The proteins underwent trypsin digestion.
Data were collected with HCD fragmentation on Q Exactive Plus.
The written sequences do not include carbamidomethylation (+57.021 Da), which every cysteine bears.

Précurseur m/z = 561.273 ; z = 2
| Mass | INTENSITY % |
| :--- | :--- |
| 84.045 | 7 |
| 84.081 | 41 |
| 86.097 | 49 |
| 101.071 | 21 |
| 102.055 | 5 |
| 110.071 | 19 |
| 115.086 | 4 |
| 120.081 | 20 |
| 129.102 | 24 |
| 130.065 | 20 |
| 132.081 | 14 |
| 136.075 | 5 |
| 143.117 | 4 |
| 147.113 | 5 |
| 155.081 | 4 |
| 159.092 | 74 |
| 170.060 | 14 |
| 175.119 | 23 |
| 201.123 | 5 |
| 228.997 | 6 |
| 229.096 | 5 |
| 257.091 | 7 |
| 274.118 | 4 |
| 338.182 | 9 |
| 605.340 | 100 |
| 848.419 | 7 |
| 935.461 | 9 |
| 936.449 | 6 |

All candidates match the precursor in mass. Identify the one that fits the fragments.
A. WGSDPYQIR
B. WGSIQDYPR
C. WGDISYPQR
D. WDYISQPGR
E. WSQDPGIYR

E fits best. Ion types: b and y; matched: 2 for A, 2 for B, 2 for C, 2 for D and 6 for E.

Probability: 0.99
Fragment matches:
175.119 → y1
338.182 → y2
605.340 → y5
848.419 → y7
935.461 → y8
274.118 → b2
155.081 → internal PG
84.045 → imm. Q-NH3
86.097 → imm. L/I
101.071 → imm. Q
136.075 → imm. Y
159.092 → imm. W